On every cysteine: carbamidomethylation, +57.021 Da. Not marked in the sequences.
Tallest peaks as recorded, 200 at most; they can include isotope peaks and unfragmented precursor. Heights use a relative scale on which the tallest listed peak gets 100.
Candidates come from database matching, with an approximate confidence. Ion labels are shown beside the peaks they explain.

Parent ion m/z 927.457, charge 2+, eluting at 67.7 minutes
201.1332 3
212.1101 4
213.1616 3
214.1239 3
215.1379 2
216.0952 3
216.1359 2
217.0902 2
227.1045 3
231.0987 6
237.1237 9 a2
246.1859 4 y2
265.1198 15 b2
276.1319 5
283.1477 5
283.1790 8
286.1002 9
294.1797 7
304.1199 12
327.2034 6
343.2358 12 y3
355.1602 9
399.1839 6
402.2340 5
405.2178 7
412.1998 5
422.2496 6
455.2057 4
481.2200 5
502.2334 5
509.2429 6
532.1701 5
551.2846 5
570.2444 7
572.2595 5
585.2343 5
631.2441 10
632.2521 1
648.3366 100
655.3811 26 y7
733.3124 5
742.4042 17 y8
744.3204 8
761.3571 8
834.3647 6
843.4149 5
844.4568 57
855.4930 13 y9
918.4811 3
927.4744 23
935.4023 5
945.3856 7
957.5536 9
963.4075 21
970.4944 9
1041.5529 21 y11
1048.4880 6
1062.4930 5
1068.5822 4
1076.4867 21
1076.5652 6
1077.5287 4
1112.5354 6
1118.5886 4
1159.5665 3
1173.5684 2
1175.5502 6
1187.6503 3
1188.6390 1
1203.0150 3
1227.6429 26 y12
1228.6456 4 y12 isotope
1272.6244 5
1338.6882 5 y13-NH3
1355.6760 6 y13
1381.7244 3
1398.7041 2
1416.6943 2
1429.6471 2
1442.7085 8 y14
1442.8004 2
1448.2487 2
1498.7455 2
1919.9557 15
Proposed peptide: TYFSQWADLSPGSAPVK (99%)
PTMs: none | Molecular formula: C86H124N20O26 | Calculated mass: 1852.8996 Da | Intensity explained: 23% | Cleavages seen: 10 of 16 | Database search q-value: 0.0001 | Protein: Globin domain-containing protein (GSONMT00052299001, A0A060XRV6) | Taxon: Oncorhynchus mykiss | Order not shown by the fragments: T1-Y2, A7-D8, P11-A14, V16-K17

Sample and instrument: Taxonomy: Oncorhynchus mykiss. Sample conditions: material: posterior intestinal mucosa; treatment: Yersinia ruckeri biotype 1 (CSF007-82) bath exposure; time: 3 days post exposure; extract: FASP tryptic digest. Enzyme: trypsin. Recorded on TripleTOF 5600.